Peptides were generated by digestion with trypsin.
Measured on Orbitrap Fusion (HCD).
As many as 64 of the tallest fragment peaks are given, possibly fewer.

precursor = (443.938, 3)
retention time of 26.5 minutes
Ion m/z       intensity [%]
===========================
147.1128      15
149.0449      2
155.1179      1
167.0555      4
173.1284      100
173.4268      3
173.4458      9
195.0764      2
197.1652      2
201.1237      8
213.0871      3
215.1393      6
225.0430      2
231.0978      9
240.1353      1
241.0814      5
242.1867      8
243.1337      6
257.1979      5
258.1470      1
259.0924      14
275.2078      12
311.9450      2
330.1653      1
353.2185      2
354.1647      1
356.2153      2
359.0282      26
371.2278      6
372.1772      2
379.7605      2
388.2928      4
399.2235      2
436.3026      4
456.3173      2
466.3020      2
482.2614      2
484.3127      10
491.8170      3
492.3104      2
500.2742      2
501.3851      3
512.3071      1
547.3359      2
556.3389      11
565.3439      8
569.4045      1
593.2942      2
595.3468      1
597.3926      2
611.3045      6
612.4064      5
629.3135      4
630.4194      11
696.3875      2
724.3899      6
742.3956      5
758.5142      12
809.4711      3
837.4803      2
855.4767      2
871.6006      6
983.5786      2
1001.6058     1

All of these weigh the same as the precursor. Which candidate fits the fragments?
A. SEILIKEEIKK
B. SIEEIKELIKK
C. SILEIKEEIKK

Candidate B, SIEEIKELIKK.

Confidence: confident
Assignments: y1 147.1128 | y2 275.2078 | y3 388.2928 | y5 630.4194 | y6 758.5142 | y6^2+ 379.7605 | y7 871.6006 | y7^2+ 436.3026 | y9^2+ 565.3439 | b2 201.1237 | b3 330.1653 | y2-H2O 257.1979 | y5-H2O 612.4064 | y8-H2O^2+ 491.8170 | y8-NH3^2+ 492.3104 | y9-H2O^2+ 556.3389 | a2 173.1284 | IE-CO internal 215.1393 | EE-CO internal 231.0978 | KE-H2O internal 240.1353 | EE-H2O internal 241.0814 | IK internal 242.1867 | IE internal 243.1337 | KE internal 258.1470 | EE internal 259.0924 | EIK-H2O internal 353.2185 | IEE-H2O internal 354.1647 | ELI internal 356.2153 | EIK internal 371.2278 | IEE internal 372.1772 | IKEL internal 484.3127 | EEIK internal 500.2742